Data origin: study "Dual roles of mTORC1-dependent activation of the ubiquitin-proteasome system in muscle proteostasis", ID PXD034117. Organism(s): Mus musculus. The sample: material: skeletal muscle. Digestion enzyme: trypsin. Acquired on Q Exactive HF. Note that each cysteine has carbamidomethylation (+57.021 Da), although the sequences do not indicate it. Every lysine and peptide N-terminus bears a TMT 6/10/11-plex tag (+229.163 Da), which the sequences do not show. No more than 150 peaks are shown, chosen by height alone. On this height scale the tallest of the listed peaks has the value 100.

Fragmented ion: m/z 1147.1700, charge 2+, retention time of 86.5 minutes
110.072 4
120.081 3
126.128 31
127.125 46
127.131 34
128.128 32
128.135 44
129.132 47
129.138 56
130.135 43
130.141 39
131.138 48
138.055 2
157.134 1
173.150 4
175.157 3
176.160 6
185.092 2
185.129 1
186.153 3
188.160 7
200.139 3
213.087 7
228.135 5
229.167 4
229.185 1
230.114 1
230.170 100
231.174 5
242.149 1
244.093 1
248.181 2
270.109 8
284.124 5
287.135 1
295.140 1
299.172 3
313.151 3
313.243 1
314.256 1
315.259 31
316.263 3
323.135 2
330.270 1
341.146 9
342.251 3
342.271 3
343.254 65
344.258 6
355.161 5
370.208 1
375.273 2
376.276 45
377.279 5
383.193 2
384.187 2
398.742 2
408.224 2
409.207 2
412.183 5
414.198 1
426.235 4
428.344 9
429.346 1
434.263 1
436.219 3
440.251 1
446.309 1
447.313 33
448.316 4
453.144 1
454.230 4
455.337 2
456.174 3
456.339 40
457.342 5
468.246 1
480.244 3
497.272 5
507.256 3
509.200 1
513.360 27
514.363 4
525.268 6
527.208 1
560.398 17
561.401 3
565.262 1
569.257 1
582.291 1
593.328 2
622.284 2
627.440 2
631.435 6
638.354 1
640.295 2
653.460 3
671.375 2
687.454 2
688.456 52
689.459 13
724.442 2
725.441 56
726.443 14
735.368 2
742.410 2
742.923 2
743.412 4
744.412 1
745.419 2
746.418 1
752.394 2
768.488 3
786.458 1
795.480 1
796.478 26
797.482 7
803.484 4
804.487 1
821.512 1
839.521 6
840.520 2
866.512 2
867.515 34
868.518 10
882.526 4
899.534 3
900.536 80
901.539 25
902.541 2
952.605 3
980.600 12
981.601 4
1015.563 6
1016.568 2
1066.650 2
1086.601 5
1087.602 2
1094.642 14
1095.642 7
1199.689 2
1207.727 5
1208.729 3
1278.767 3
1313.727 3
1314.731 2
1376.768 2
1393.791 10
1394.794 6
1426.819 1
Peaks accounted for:
376.28: y1 +K
447.31: y2 +A
560.40: y3 +L
631.44: y4 +A
688.46: y5 +G
803.48: y6 +D
900.54: y7 +P
1015.56: y8 +D
1086.60: y9 +A
1199.69: y10 +L
1313.73: y11 +N
1426.82: y12 +I
343.25: b1 +L
456.34: b2 +L
513.36: b3 +G
725.44: b5 +PD
796.48: b6 +A
867.52: b7 +A
980.60: b8 +I
1094.64: b9 +N
1207.73: b10 +L
1278.77: b11 +A
1393.79: b12 +D
786.46: y6-NH3
882.53: y7-H2O
1376.77: b12-NH3
315.26: a1
428.34: a2
768.49: a6
839.52: a7
952.61: a8
1066.65: a9
157.13: internal AI-CO
185.09: internal PD-CO
185.13: internal AI
200.14: internal IN-CO
213.09: internal PD
228.14: internal IN
242.15: internal GAL
244.09: internal DGA
270.11: internal GPD
284.12: internal PDA
299.17: internal AIN
341.15: internal GPDA
355.16: internal PDAA
370.21: internal AAIN
383.19: internal LGPD
414.20: internal NLAD
454.23: internal PDGAL
468.25: internal PDAAI
525.27: internal PDGALA
582.29: internal PDAAIN
230.17: intact tag
126.13: reporter
127.13: reporter
127.13: reporter
128.13: reporter
128.14: reporter
129.13: reporter
129.14: reporter
130.14: reporter
130.14: reporter
131.14: reporter
231.17: intact tag iso1
316.26: a1 iso1
344.26: b1 iso1
377.28: y1 iso1
429.35: a2 iso1
448.32: y2 iso1
457.34: b2 iso1
514.36: b3 iso1
561.40: y3 iso1
689.46: y5 iso1
726.44: b5 iso1
797.48: b6 iso1
804.49: y6 iso1
840.52: a7 iso1
868.52: b7 iso1
901.54: y7 iso1
902.54: y7 iso2
981.60: b8 iso1
1016.57: y8 iso1
1087.60: y9 iso1
1095.64: b9 iso1
1208.73: b10 iso1
1314.73: y11 iso1
1394.79: b12 iso1
Suggested sequence: LLGPDAAINLADPDGALAK (secure, 99%)
PTMs: only the fixed ones; Chemical formula: C97[13C]8H175N23[15N]2O31; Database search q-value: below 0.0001; Taxon: Mus musculus; Residues whose order the peaks leave open: P4-D5